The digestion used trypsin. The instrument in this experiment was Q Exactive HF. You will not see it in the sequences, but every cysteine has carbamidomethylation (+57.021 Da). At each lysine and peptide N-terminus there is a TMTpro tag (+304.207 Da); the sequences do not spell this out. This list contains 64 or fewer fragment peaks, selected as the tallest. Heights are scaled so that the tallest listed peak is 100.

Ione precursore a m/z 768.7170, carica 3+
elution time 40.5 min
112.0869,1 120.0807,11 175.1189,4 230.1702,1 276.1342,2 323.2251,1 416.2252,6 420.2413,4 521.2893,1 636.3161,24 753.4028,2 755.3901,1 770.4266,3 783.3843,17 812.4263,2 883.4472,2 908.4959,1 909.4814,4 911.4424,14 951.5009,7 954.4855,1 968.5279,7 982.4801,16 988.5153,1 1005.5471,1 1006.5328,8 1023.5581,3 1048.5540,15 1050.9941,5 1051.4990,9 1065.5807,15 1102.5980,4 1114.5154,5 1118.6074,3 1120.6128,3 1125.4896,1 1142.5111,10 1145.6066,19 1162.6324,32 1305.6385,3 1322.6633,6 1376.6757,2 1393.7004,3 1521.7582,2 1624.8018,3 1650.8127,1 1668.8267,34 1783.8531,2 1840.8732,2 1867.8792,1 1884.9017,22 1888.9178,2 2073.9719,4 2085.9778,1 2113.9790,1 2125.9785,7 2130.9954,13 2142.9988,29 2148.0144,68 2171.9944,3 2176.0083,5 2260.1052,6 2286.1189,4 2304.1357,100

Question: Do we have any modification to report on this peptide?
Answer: Negative.

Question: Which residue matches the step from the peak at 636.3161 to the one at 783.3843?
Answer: The interval measures 147.0682 and matches phenylalanine (F), residue mass 147.0684.

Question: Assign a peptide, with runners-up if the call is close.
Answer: DTDFQACPPPTPTRPGSR - 99%

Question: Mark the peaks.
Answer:
175.1189 → y1+
416.2252 → y4+
770.4266 → y7+
968.5279 → y9+
1065.5807 → y10+
1162.6324 → y11+
1322.6633 → y12+
1393.7004 → y13+
1521.7582 → y14+
1668.8267 → y15+
1783.8531 → y16+
1884.9017 → y17+
420.2413 → b1+
521.2893 → b2+
636.3161 → b3+
783.3843 → b4+
911.4424 → b5+
982.4801 → b6+
1142.5111 → b7+
1888.9178 → b14+
753.4028 → y7-NH3+
951.5009 → y9-NH3+
1048.5540 → y10-NH3+
1145.6066 → y11-NH3+
1305.6385 → y12-NH3+
1376.6757 → y13-NH3+
1650.8127 → y15-H2O+
1867.8792 → y17-NH3+
1125.4896 → b7-NH3+
755.3901 → a4+
883.4472 → a5+
954.4855 → a6+
1114.5154 → a7+
2304.1357 → precursor+
276.1342 → internal FQ
112.0869 → Imm-R-NH3
120.0807 → Imm-F

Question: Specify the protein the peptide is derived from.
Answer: Reticulon-4 receptor-like 2 (Rtn4rl2, Q80WD1), residues 304 to 321.